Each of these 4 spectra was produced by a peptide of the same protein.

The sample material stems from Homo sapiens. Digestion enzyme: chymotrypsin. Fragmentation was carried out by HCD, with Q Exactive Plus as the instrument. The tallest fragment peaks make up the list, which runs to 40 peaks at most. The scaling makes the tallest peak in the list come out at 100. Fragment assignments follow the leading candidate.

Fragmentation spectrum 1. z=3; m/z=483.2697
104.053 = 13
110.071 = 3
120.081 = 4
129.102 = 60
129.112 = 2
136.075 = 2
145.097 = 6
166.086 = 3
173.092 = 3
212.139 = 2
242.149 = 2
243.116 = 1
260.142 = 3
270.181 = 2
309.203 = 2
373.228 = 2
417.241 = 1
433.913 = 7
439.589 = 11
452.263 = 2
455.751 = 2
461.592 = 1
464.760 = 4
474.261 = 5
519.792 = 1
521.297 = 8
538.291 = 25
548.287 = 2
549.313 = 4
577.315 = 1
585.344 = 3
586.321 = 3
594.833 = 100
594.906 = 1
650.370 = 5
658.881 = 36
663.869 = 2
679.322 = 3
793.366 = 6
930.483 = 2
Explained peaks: 594.833 -> y10++; 658.881 -> y11++; 538.291 -> y9++; 104.053 -> immonium M; 439.589 -> y11+++; 474.261 -> y8++; 650.370 -> y11-NH3++; 120.081 -> immonium F; 549.313 -> y5; 260.142 -> b2; 586.321 -> y10-NH3++; 166.086 -> y1; 242.149 -> internal-LQ; 129.112 -> immonium R; 373.228 -> b3; 930.483 -> y8-NH3; 243.116 -> b2-NH3; 417.241 -> y7++
Candidates: {"MKLQNQRGGRIF": "99%"}

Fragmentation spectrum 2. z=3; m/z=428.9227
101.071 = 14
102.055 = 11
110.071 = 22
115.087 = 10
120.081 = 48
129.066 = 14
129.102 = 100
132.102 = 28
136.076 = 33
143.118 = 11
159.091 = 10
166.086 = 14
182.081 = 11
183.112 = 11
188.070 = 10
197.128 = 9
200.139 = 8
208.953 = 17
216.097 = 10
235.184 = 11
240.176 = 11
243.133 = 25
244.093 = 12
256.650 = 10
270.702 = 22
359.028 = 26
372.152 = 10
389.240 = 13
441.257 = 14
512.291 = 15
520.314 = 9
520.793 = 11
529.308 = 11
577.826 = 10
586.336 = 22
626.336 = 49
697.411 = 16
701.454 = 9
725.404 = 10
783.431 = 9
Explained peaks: 132.102 -> y1; 243.133 -> y2-H2O; 586.336 -> y10++; 101.071 -> immonium Q; 389.240 -> y3; 102.055 -> immonium E; 520.793 -> y9-NH3++; 529.308 -> y9++; 372.152 -> internal-NEQ; 577.826 -> y10-NH3++; 520.314 -> y9-H2O++; 701.454 -> y6; 783.431 -> b7; 200.139 -> a2
Candidates: {"LNEQVKAIKEL": "99%"}

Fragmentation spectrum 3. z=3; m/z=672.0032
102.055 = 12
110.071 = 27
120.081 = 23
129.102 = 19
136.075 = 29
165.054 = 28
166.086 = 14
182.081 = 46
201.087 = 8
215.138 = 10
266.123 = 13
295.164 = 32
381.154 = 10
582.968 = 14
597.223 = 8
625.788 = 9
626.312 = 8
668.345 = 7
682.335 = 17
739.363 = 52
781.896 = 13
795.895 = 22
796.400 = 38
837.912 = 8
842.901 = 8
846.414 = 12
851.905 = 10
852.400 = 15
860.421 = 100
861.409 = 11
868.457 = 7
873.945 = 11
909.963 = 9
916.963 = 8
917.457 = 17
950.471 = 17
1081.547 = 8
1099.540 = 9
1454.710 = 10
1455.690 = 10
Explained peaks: 860.421 -> b15++; 739.363 -> b13++; 182.081 -> y1; 796.400 -> b14++ iso1; 295.164 -> y2; 136.075 -> immonium Y; 110.071 -> immonium H; 795.895 -> b14++; 682.335 -> b12++; 852.400 -> b15-NH3++ iso1; 266.123 -> b2; 102.055 -> immonium E; 381.154 -> b3; 851.905 -> b15-NH3++; 625.788 -> b11++; 201.087 -> internal-EA; 626.312 -> y16+++; 916.963 -> b16++; 597.223 -> b5
Candidates: {"HQDSEAAINRQINLELY": "99%"}

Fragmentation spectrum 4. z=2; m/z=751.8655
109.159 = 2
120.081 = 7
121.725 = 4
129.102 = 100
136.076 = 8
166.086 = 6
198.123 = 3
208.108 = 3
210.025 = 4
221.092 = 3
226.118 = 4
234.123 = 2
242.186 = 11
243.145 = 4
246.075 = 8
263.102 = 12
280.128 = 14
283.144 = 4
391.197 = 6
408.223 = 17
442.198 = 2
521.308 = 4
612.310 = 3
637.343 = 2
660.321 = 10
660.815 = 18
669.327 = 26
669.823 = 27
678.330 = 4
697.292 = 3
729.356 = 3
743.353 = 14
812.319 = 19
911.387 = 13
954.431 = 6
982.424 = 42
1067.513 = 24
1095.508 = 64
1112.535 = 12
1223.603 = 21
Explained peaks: 1095.508 -> b9; 982.424 -> b8; 669.823 -> b11++ iso1; 669.327 -> b11++; 1067.513 -> a9; 1223.603 -> b10; 812.319 -> b6; 660.815 -> b11-NH3++; 408.223 -> y3; 280.128 -> y2; 743.353 -> precursor-NH3++; 911.387 -> b7; 263.102 -> y2-NH3; 242.186 -> internal-LK; 660.321 -> b11-H2O++; 136.076 -> immonium Y; 120.081 -> immonium F; 166.086 -> y1; 954.431 -> a8; 391.197 -> y3-NH3; 283.144 -> a2; 243.145 -> internal-KN; 521.308 -> y4; 697.292 -> b5; 612.310 -> b10++
Candidates: {"YFDRDDVALKNF": "98%"}

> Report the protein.
Ferritin heavy chain (FTH1, P02794).

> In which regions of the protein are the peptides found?
HQDSEAAINRQINLELY (14-30), YFDRDDVALKNF (41-52), MKLQNQRGGRIF (71-82), LNEQVKAIKEL (139-149).

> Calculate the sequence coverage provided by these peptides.
28% of the protein: 52 of 183 residues.